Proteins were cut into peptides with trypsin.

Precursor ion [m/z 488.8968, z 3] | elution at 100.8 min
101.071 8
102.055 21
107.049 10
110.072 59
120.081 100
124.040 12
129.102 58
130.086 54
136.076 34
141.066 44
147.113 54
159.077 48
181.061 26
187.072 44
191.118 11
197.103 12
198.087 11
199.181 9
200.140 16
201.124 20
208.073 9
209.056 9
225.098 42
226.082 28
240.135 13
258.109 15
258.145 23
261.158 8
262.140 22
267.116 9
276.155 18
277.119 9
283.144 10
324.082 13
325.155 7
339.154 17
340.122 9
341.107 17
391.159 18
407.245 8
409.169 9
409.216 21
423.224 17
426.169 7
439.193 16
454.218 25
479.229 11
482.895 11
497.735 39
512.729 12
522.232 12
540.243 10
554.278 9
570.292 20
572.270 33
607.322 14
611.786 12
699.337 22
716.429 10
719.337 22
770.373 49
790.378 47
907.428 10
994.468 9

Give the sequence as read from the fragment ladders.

The precursor, m/z 488.8968 with charge state 3+, has neutral mass 1463.669 Da.

The y ladder begins at 19.018 (water plus a proton) and is read from the C-terminus:
y1 147.113: +128.095 = K
y2 276.155: +129.042 = E
y3 423.224: +147.069 = F
y4 570.292: +147.068 = F
y5 699.337: +129.045 = E
y6 770.373: +71.036 = A
y7 907.428: +137.055 = H
y8 994.468: +87.040 = S
Delta mass, final y ion to intact peptide (MH+): 470.21 = an open gap

What the steps support is <gap 470.21>SHAEFFEK; they leave the rest open.

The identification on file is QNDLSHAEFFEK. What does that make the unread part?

The gap of 470.21 is QNDL, calculated 470.213.
Its calculated mass is 1463.668 Da, and the precursor gives 1463.669.

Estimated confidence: high
Assignments:
immonium F 120.08
immonium H 110.07
y1-H2O 129.10
y1-NH3 130.09
y1 147.11
y6 770.37
b2-H2O 225.10
y8^2 497.74
b2-NH3 226.08
y7^2 454.22
y2-H2O 258.15
y5 699.34
immonium E 102.06
y4 570.29
int. LS 201.12
y2 276.16
b3-NH3 341.11
b6-H2O^2 339.15
y3 423.22
b8-H2O^2 439.19
y10^2 611.79
b9-H2O^2 512.73
precursor-H2O^3 482.90
y7 907.43
b5-H2O 540.24
b3-H2O 340.12
int. EF 277.12
y8 994.47
y9^2 554.28
a1 101.07
Probable co-eluting peptide: GEAFYFDK, 2+, precursor 488.72. Ions: b2 187.07, b3 258.11, y2 262.14, y4 572.27, y5 719.34, y6 790.38